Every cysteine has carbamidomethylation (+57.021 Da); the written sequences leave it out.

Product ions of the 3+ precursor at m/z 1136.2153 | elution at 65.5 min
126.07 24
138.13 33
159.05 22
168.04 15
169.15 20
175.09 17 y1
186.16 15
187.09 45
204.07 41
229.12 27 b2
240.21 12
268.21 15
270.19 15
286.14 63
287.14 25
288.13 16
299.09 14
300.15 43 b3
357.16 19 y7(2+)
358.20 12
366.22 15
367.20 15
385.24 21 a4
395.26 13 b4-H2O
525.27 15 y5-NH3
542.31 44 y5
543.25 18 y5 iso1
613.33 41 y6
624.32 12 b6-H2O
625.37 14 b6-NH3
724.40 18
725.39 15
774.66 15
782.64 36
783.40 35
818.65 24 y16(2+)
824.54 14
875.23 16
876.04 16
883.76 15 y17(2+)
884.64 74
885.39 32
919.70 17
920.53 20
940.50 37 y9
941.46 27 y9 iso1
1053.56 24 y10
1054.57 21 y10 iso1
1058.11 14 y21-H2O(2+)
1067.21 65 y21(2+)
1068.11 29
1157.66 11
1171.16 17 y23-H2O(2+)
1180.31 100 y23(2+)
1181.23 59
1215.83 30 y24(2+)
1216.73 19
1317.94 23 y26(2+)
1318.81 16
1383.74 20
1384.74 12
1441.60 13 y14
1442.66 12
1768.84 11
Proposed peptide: VQ(+0.98)ALNDMGFAPEPAVVMGHSGEDLPMVAPGNVR (good, 95%)
Calculated monoisotopic mass: 3405.6156 Da
Error: +2.5 ppm
Bonds covered: 15 of 32
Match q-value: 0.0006
Species: Homo sapiens
Neutral mass: 3405.624 Da

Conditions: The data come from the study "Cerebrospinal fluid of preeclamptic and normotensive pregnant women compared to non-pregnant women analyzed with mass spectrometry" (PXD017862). Species: Homo sapiens. The sample: material: cerebrospinal fluid. Proteins were cut into peptides with trypsin. Instrument: Orbitrap Fusion Lumos (fragmentation by HCD). Low-resolution MS/MS; allow 0.5 m/z on fragment masses.